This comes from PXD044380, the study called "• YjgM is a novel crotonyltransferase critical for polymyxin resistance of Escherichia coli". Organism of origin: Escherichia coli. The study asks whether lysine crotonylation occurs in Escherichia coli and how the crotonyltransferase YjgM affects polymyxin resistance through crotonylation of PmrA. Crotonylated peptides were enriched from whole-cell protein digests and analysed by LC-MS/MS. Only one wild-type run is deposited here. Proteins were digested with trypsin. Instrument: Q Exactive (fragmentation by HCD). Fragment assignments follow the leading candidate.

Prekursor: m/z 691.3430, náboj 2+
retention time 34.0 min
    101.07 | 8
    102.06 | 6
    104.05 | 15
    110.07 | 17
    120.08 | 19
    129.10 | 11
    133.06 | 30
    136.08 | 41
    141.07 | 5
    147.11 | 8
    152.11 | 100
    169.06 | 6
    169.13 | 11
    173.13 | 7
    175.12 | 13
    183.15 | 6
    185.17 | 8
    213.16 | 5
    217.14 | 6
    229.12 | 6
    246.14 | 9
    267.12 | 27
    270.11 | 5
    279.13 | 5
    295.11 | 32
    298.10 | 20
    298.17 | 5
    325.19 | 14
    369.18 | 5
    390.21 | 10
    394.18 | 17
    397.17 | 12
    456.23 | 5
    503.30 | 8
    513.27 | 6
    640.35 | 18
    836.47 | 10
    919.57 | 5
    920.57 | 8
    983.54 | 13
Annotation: {"133.06": "y1", "246.14": "y2", "295.11": "b2", "394.18": "b3", "229.12": "y2-NH3", "267.12": "a2", "456.23": "K[Crotonyl]QM internal", "513.27": "STK[Crotonyl]Q internal", "101.07": "imm(Q)", "104.05": "imm(M)", "136.08": "imm(Y)"}
Interpretation: MYVVSTK[Crotonyl]QMLN, uncertain
Measured neutral mass: 1380.671 Da